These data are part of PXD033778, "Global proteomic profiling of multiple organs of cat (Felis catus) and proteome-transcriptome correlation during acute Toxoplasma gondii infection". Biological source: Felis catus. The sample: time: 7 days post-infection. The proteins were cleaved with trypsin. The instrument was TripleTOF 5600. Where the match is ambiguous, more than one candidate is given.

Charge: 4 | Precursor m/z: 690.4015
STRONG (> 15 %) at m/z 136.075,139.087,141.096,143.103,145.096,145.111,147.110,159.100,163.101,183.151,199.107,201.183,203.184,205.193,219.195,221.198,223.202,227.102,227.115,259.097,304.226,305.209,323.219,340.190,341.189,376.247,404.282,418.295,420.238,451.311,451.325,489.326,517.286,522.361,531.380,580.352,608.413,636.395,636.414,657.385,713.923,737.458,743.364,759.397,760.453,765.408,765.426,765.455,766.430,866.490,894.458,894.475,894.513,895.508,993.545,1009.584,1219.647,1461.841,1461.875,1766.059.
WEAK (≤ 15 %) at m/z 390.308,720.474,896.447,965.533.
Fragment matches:
  451.325 y1 +K[iTRAQ8plex]
  657.385 y6++
  713.923 y7++ +L
  1766.059 y10 +PEL
  376.247 b1 +[iTRAQ8plex]-A
  489.326 b2 +L
  636.395 b3 +F
  765.455 b4 +E
  894.475 b5 +E
  993.545 b6 +V
  1219.647 b8 +PE
  608.413 a3
  866.490 a5
  305.209 cleaved tag
Rank 1: [iTRAQ8plex]-ALFEEVPELLTEAEK[iTRAQ8plex]K[iTRAQ8plex]
Confidence: almost certain, 98%
Calculated mass: 2757.5932 Da; Mass error: -5.9 ppm; Share of listed intensity explained: 32%; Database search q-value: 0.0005; From protein: Bifunctional purine biosynthesis protein ATIC (ATIC, A0ABI7ZRX7); Position in protein: 510-525; Order not shown by the fragments: P7-E8, T11-K15